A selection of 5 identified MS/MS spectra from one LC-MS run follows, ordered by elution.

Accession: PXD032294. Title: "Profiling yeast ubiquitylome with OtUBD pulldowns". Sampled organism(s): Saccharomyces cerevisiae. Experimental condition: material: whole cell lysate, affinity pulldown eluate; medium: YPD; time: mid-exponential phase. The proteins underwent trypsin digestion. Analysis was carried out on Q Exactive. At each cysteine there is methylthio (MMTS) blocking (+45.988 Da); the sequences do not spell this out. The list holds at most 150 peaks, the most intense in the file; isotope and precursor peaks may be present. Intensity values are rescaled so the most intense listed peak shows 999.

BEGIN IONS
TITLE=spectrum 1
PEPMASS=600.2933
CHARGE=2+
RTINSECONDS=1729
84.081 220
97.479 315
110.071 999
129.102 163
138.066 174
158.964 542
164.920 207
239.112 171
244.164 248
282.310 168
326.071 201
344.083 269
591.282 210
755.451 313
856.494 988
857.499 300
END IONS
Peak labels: 84.081 -> imm. K-NH3; 110.071 -> imm. H; 129.102 -> y1-H2O; 239.112 -> int(HT); 244.164 -> y2; 326.071 -> b3-H2O; 344.083 -> b3; 591.282 -> p-H2O 2+; 755.451 -> y6; 856.494 -> y7; 857.499 -> y7 isotope
Likeliest peptide: CGHTNQLRPK, very likely, 90%
Chemical formula: C48H82N18O14S2
Matched intensity: 74%
Bond coverage: 3 of 9
Protein match: Ubiquitin-ribosomal protein eL40A fusion protein (RPL40A, P0CH08)
Precursor neutral mass: 1198.572 Da

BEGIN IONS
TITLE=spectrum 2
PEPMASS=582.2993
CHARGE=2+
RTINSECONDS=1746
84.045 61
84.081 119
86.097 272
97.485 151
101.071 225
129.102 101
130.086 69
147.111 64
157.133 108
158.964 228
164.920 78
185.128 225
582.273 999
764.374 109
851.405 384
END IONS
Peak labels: 84.045 -> imm. E-H2O; 84.081 -> imm. K-NH3; 86.097 -> imm. L/I; 101.071 -> imm. Q; 129.102 -> y1-H2O; 130.086 -> y1-NH3; 147.111 -> y1; 157.133 -> a2; 185.128 -> b2; 764.374 -> y8; 851.405 -> y9
Likeliest peptide: LAQSGGTSSEVK, very likely, 90%
Chemical formula: C47H82N14O20
Matched intensity: 54%
Bond coverage: 4 of 11
Protein match: MAU2 chromatid cohesion factor homolog (SCC4, P40090)
Precursor neutral mass: 1162.584 Da

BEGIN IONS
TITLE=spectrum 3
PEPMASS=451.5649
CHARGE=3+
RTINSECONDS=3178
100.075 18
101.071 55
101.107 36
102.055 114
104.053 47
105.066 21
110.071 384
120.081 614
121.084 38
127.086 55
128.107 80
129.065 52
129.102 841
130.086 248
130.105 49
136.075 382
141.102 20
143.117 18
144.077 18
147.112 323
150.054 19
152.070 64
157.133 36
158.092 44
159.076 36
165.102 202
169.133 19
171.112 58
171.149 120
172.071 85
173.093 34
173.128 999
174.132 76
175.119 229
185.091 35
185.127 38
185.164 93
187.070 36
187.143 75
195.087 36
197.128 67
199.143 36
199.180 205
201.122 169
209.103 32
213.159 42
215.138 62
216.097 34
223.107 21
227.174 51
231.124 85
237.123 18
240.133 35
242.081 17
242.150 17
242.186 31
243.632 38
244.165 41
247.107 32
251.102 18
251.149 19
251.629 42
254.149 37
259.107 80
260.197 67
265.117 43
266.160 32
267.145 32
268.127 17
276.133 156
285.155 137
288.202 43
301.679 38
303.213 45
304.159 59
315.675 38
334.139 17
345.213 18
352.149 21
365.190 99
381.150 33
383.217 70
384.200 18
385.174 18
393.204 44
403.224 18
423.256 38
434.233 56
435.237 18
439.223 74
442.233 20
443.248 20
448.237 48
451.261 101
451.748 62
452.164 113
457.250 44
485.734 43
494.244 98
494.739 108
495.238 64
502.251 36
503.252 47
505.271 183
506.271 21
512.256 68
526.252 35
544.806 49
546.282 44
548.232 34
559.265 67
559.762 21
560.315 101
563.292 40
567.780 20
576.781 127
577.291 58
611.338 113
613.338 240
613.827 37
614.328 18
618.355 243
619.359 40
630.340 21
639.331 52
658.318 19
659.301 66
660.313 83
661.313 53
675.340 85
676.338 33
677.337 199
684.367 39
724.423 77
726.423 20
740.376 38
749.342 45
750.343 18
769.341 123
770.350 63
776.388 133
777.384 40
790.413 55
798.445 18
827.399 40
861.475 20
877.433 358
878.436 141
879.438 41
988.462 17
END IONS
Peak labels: 101.071 -> imm. Q; 101.107 -> imm. K; 102.055 -> imm. E; 120.081 -> imm. F; 121.084 -> imm. F isotope; 129.102 -> y1-H2O; 130.086 -> y1-NH3; 130.105 -> y1-H2O isotope; 147.112 -> y1; 173.128 -> a2; 174.132 -> a2 isotope; 201.122 -> b2; 303.213 -> y2; 439.223 -> y7 2+; 494.244 -> y8-H2O 2+; 494.739 -> y8-NH3 2+; 495.238 -> y8-NH3 2+ isotope; 503.252 -> y8 2+; 560.315 -> y4; 567.780 -> y9-H2O 2+; 576.781 -> y9 2+; 577.291 -> b5; 658.318 -> y5-NH3; 675.340 -> y5; 676.338 -> y5 isotope; 776.388 -> y6; 777.384 -> y6 isotope; 877.433 -> y7; 878.436 -> y7 isotope; 879.438 -> y7 2nd isotope; 988.462 -> y8-NH3
Likeliest peptide: SIFQTTDQERK, near certain, 99%
Chemical formula: C57H93N17O21
Matched intensity: 41%
Bond coverage: 8 of 10
Protein match: Phosphoacetylglucosamine mutase (PCM1, P38628)
Precursor neutral mass: 1351.673 Da

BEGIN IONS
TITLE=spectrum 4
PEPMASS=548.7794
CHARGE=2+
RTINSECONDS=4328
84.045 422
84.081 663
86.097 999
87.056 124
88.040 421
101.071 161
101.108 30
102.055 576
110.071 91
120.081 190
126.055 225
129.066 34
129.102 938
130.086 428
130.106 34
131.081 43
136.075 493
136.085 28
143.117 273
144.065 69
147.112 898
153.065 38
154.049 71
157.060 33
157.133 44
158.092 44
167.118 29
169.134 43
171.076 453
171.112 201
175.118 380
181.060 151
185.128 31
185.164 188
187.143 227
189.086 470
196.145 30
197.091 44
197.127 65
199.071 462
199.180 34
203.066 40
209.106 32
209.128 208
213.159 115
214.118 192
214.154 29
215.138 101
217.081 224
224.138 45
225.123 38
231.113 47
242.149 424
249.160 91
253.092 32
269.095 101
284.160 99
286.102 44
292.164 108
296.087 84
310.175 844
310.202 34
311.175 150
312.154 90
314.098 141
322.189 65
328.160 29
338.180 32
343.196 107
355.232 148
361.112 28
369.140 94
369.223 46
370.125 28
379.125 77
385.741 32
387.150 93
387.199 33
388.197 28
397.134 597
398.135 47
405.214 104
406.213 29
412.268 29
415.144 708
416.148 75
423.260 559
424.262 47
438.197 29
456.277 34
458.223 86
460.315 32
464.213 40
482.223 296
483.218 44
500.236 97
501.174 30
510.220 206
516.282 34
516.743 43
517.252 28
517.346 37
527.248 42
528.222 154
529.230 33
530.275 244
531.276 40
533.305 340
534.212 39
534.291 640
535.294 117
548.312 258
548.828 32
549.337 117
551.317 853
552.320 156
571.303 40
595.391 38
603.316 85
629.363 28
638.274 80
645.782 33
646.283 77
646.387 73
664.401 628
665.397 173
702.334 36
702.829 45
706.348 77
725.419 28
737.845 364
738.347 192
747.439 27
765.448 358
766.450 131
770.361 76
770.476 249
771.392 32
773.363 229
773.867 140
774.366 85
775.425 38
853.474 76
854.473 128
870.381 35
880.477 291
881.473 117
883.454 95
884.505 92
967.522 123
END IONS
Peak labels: 84.045 -> imm. E-H2O; 84.081 -> imm. K-NH3; 86.097 -> imm. L/I; 88.040 -> imm. D; 101.071 -> imm. Q; 101.108 -> imm. K; 102.055 -> a1; 129.102 -> y1-H2O; 130.086 -> y1-NH3; 130.106 -> y1-H2O isotope; 136.075 -> imm. Y; 147.112 -> y1; 187.143 -> int(TI-CO); 189.086 -> a2; 197.127 -> int(TI-H2O); 199.071 -> b2-H2O; 203.066 -> int(SD); 214.154 -> int(IQ-CO); 215.138 -> int(TI); 217.081 -> b2; 242.149 -> int(IQ); 292.164 -> y2-H2O; 310.175 -> y2; 314.098 -> b3-H2O; 343.196 -> int(TIQ); 355.232 -> int(IQL); 405.214 -> int(QLY); 406.213 -> int(QLY) isotope; 415.144 -> b4-H2O; 416.148 -> b4-H2O isotope; 423.260 -> y3; 424.262 -> y3 isotope; 456.277 -> int(TIQL); 458.223 -> int(DTIQ); 533.305 -> y4-H2O; 534.291 -> y4-NH3; 535.294 -> y4-NH3 isotope; 551.317 -> y4; 552.320 -> y4 isotope; 664.401 -> y5; 747.439 -> y6-H2O; 765.448 -> y6; 766.450 -> y6 isotope; 770.361 -> b7-NH3; 880.477 -> y7; 881.473 -> y7 isotope
Likeliest peptide: ESDTIQLYK, near certain, 99%
Chemical formula: C48H77N11O18
Matched intensity: 59%
Bond coverage: 7 of 8
Protein match: Exportin-1 (CRM1, P30822)
Precursor neutral mass: 1095.544 Da

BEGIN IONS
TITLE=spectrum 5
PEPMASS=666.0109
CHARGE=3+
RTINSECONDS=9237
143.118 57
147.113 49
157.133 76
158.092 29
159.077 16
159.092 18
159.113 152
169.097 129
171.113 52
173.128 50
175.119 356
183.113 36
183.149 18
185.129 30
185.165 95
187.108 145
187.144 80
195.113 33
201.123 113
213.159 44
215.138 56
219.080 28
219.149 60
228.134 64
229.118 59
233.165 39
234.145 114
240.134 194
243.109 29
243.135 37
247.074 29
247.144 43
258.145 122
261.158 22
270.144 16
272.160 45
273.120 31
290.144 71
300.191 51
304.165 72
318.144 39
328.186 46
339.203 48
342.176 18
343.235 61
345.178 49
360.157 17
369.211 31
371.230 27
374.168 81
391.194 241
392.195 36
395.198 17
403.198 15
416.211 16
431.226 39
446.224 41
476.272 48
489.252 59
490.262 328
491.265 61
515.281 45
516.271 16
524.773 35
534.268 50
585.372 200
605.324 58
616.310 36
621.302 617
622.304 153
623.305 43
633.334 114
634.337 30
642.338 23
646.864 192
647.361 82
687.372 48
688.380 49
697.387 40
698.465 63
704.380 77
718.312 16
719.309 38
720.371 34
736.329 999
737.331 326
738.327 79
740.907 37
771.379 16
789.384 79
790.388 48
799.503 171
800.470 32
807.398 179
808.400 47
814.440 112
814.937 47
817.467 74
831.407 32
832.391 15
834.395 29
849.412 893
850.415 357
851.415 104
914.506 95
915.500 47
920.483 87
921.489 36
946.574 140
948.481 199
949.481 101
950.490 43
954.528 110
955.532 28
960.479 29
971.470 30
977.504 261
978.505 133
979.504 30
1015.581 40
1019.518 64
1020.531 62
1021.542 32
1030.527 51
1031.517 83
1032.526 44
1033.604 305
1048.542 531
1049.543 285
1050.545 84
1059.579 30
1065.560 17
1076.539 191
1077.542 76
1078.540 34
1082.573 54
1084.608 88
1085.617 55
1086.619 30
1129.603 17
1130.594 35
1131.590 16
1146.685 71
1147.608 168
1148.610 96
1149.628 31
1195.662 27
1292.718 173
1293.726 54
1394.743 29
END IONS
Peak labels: 143.118 -> int(LG-CO); 158.092 -> y1-NH3; 159.113 -> int(VS-CO); 169.097 -> int(VS-H2O); 171.113 -> int(LG); 173.128 -> int(SL-CO); 175.119 -> y1; 183.113 -> int(SL-H2O); 185.165 -> int(VL-CO); 187.108 -> int(VS); 201.123 -> int(SL); 213.159 -> int(VL); 219.080 -> int(DM-CO); 228.134 -> int(QV); 229.118 -> int(LD); 240.134 -> int(SLG-H2O); 243.109 -> int(NQ); 247.074 -> int(DM); 258.145 -> int(SLG); 273.120 -> y2-NH3; 290.144 -> y2; 328.186 -> int(VLD); 342.176 -> int(NQV); 345.178 -> int(SSLG); 360.157 -> y6-NH3 2+; 374.168 -> y3-NH3; 391.194 -> y3; 392.195 -> y3 isotope; 395.198 -> b7-H2O 2+; 489.252 -> b9 2+; 490.262 -> y4; 491.265 -> y4 isotope; 524.773 -> b10 2+; 534.268 -> b4; 616.310 -> b5-NH3; 621.302 -> y5; 622.304 -> y5 isotope; 623.305 -> y5 2nd isotope; 633.334 -> b5; 634.337 -> b5 isotope; 718.312 -> y6-H2O; 719.309 -> y6-NH3; 720.371 -> b6; 736.329 -> y6; 737.331 -> y6 isotope; 789.384 -> b7-H2O; 790.388 -> b7-H2O isotope; 807.398 -> b7; 808.400 -> b7 isotope; 831.407 -> y7-H2O; 832.391 -> y7-NH3; 849.412 -> y7; 850.415 -> y7 isotope; 851.415 -> y7 2nd isotope; 920.483 -> b8; 921.489 -> b8 isotope; 948.481 -> y8; 949.481 -> y8 isotope; 950.490 -> y8 2nd isotope; 960.479 -> b9-NH3; 977.504 -> b9; 978.505 -> b9 isotope; 979.504 -> b9 2nd isotope; 1019.518 -> y9; 1030.527 -> b10-H2O; 1031.517 -> b10-NH3; 1032.526 -> b10-NH3 isotope; 1048.542 -> b10; 1049.543 -> b10 isotope; 1050.545 -> b10 2nd isotope; 1076.539 -> y10; 1077.542 -> y10 isotope; 1078.540 -> y10 2nd isotope; 1129.603 -> b11-H2O; 1147.608 -> b11; 1148.610 -> b11 isotope
Likeliest peptide: KYNQVSSLGAVLDMVTDR, near certain, 99%
Chemical formula: C85H142N24O29S
Matched intensity: 69%
Bond coverage: 14 of 17
Protein match: CDP-diacylglycerol--inositol 3-phosphatidyltransferase (PIS1, P06197)
Precursor neutral mass: 1995.011 Da